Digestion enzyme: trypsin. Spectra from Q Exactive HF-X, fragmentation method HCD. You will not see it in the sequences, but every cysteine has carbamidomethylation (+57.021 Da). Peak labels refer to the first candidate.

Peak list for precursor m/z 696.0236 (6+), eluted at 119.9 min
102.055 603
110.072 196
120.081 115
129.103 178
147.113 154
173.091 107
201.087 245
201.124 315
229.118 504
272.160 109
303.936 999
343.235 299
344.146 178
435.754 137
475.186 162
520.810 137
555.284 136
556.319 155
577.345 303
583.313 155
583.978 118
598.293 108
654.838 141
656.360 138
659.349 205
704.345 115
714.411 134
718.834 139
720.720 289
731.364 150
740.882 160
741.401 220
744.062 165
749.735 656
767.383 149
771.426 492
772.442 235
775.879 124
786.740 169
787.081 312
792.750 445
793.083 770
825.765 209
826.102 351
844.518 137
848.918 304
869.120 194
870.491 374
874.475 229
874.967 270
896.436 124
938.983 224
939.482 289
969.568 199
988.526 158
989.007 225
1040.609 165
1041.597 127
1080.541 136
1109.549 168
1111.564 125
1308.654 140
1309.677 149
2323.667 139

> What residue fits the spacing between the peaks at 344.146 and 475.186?
The gap is 131.040, which matches methionine (M), residue mass 131.040.

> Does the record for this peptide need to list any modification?
No, nothing to report.

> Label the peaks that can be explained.
imm. E 102.055
imm. H 110.072
y1-H2O 129.103
y1 147.113
internal TA 173.091
internal AE 201.087
a2 201.124
b2 229.118
internal SAL 272.160
y3 343.235
b3 344.146
y8 2+ 435.754
b4 475.186
y10 2+ 520.810
y11 2+ 556.319
y5 577.345
y17 3+ 583.313
b11 2+ 598.293
b12 2+ 654.838
y13 2+ 656.360
y19 3+ 659.349
y6 714.411
y21 3+ 720.720
y15 2+ 741.401
y22 3+ 749.735
y7 771.426
b15-NH3 2+ 775.879
y23 3+ 792.750
y23 3+ isotope 793.083
y24 3+ 825.765
y24 3+ isotope 826.102
b16 2+ 848.918
y8 870.491
y17 2+ 874.475
y18 2+ 938.983
y18 2+ isotope 939.482
y9 969.568
y19 2+ 988.526
y10 1040.609
b12 1308.654

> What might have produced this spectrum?
IDDMLNVSGHLLSTAEVESALVEHEAVAEAAVVGHPHPVK (confidence 99%)

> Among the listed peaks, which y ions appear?
y1, y3, y5, y6, y7, y8, y9, y10, y11, y13, y15, y17, y18, y19, y21, y22, y23 and y24.

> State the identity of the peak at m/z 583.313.
Peak at m/z 583.313, assigned y17 3+: the last 17 residues (HEAVAEAAVVGHPHPVK), charge 3+.

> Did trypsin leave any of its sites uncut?
Missed cleavages: none.

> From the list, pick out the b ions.
b2, b3, b4, b11, b12 and b16.